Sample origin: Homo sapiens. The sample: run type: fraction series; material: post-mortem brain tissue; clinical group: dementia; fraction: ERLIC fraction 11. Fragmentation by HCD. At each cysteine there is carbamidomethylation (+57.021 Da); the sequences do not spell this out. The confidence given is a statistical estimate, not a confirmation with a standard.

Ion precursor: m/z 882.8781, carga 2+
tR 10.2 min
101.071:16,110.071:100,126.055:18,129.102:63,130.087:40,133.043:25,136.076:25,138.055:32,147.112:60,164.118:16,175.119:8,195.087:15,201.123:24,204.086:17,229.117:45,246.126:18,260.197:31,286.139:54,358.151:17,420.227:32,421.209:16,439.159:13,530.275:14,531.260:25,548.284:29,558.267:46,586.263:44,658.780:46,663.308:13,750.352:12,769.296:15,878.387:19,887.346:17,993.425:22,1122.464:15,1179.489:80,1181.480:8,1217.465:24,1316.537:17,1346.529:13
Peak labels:
m/z 101.071: imm Q
m/z 110.071: imm H
m/z 129.102: y1-H2O
m/z 130.087: y1-NH3
m/z 133.043: imm C(cam)
m/z 136.076: imm Y
m/z 147.112: y1
m/z 195.087: internal-HG
m/z 201.123: a2
m/z 229.117: b2
m/z 260.197: y2
m/z 286.139: b3
m/z 358.151: internal-GYH
m/z 420.227: y3
m/z 530.275: y4-H2O
m/z 531.260: y4-NH3
m/z 548.284: y4
m/z 558.267: a5
m/z 586.263: b5
m/z 658.780: y11²⁺
m/z 663.308: y5
m/z 750.352: y6
m/z 878.387: y7
m/z 887.346: b8
m/z 993.425: y8
m/z 1122.464: y9
m/z 1179.489: y10
m/z 1217.465: b11
m/z 1316.537: y11
Top candidate: VEGYHGEDQSDQCLK
Probability: 99%
Other possibilities: -
Mods: only the fixed ones
Formula: C72H109N21O29S
Calculated monoisotopic mass: 1763.7421 Da
Share of listed intensity explained: 85%